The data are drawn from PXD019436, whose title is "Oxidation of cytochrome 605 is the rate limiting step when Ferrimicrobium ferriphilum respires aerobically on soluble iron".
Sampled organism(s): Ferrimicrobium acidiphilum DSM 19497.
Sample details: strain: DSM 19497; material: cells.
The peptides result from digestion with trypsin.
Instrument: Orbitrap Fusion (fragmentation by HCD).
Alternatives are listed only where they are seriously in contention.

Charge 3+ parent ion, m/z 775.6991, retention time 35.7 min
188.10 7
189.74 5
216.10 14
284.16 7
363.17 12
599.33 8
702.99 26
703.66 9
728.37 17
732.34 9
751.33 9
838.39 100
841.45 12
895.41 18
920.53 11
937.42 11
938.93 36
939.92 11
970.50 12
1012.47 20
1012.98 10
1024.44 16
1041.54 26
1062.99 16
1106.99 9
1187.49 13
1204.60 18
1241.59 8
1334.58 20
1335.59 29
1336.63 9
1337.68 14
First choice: LSTFSNPDQMYAEIETHVSR
Assignment confidence: 0.99
Formula: C100H153N27O35S
Calculated mass: 2324.0743 Da
Precursor error: +0.5 ppm
Matched intensity: 54%
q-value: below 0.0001
Taxon: Ferrimicrobium acidiphilum
Interpreted peaks:
188.10 7 ?
189.74 5 ?
216.10 14 ?
284.16 7 b3-H2O
363.17 12 ?
599.33 8 y5
702.99 26 ?
703.66 9 ?
728.37 17 y6
732.34 9 ?
751.33 9 ?
838.39 100 y14++
841.45 12 y7
895.41 18 y15++
920.53 11 ?
937.42 11 ?
938.93 36 y16++
939.92 11 ?
970.50 12 y8
1012.47 20 y17++
1012.98 10 ?
1024.44 16 ?
1041.54 26 y9
1062.99 16 y18++
1106.99 9 ?
1187.49 13 ?
1204.60 18 y10
1241.59 8 ?
1334.58 20 ?
1335.59 29 ?
1336.63 9 ?
1337.68 14 ?